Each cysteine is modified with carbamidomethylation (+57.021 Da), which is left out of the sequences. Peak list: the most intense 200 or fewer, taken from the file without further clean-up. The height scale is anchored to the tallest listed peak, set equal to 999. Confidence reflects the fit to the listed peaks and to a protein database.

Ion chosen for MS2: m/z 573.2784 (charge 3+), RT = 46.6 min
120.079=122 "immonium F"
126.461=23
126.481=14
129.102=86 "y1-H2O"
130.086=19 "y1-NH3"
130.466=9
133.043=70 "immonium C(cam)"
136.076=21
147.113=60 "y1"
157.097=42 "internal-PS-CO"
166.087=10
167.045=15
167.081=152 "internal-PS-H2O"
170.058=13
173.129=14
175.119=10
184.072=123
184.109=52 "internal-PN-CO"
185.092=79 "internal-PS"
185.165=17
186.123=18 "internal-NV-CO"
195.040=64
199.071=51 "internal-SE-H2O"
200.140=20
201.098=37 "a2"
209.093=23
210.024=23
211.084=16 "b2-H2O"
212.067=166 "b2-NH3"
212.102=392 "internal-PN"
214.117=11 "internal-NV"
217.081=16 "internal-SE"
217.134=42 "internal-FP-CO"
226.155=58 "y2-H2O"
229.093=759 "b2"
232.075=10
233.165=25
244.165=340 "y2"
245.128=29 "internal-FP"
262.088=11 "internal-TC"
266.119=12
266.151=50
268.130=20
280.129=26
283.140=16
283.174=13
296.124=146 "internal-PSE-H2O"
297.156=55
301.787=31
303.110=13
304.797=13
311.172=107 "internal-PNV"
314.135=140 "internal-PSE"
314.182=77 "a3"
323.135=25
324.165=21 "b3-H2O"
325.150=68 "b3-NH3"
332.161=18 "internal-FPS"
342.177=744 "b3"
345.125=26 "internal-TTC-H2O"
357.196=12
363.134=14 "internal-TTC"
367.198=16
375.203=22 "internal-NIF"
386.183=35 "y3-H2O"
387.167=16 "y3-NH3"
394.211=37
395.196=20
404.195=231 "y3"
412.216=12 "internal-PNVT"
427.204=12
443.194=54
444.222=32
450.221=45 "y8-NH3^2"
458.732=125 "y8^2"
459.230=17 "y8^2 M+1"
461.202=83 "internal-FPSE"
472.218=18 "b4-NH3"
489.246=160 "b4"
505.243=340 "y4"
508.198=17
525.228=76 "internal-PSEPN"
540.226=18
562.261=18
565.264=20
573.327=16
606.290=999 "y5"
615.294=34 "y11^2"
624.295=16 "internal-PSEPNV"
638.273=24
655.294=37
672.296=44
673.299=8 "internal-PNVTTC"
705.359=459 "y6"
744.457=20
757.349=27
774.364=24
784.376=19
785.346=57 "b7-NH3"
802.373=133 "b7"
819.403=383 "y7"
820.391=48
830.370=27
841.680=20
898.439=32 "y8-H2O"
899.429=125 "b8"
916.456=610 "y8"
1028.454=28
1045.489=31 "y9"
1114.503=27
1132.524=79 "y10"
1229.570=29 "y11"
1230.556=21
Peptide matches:
  NNIFPSEPNVTTCPK 99%
Elemental formula: C74H116N20O25S; Mass error: -0.4 ppm; Matched intensity: 86%; Bond coverage: 13 of 14; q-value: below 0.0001; Protein match: Uncharacterized protein (SMACR_01839, A0A8S9A0M4); Residues: 305-319; Observed mass: 1716.813 Da

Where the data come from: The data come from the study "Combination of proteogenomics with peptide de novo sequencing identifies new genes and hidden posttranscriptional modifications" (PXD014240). The specimen is from Sordaria macrospora. The sample: strain: R19027 (wild type); genotype: wild type; genome: PRJNA391581; material: mycelium; time: 7 days; medium: BMM liquid medium; method: trypsin digestion, pH 8. For digestion, trypsin was used.